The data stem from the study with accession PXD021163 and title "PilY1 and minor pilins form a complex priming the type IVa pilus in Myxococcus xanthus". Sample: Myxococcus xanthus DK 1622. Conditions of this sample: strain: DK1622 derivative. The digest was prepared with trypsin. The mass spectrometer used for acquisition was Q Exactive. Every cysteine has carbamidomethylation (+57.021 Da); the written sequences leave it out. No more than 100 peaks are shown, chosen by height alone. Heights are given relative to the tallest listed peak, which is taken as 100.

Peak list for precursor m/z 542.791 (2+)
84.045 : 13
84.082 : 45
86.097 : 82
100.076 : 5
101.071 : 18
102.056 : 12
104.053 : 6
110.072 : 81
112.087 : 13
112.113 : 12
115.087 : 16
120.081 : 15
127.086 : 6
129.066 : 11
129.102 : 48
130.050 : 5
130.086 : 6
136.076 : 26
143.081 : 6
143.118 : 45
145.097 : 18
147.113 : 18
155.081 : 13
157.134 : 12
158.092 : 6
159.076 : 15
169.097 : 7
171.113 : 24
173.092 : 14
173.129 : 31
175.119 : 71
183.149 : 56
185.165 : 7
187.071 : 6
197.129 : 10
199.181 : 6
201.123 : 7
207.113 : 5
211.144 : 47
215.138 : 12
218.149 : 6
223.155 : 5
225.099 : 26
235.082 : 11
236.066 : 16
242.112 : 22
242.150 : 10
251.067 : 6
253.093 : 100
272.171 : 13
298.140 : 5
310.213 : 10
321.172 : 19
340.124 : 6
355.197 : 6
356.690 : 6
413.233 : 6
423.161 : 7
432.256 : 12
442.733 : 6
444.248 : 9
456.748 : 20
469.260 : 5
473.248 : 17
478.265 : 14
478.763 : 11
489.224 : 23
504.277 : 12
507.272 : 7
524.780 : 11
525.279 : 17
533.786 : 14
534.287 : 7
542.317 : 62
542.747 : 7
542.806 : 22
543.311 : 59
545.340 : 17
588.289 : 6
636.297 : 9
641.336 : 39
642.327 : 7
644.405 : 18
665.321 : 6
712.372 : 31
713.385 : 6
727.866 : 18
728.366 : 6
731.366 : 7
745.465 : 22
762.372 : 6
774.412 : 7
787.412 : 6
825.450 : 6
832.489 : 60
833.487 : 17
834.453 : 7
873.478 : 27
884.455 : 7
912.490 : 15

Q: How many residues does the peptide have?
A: Residue count: 10.

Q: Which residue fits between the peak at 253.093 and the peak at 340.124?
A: Here the gap is 87.031, a match for serine (S) with its residue mass of 87.032.

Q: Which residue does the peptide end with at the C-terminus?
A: Arginine (R).

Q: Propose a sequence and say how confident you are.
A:
#1 DHSTVISAVR: probable

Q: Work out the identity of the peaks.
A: 86.097: imm. L/I, 110.072: imm. H, 112.087: imm. R-NH3, 158.092: y1-NH3, 175.119: y1, 225.099: a2, 235.082: b2-H2O, 253.093: b2, 340.124: b3, 423.161: b4-H2O, 432.256: y4, 533.786: prec-H2O 2+, 534.287: prec-H2O 2+ M+1, 545.340: y5, 644.405: y6, 832.489: y8, 833.487: y8 M+1
Likely interfering peptide: ATSLAHELSR (2+, m/z 542.79): 173.092: b2, 444.248: b5, 504.277: y4, 641.336: y5, 712.372: y6, 912.490: y8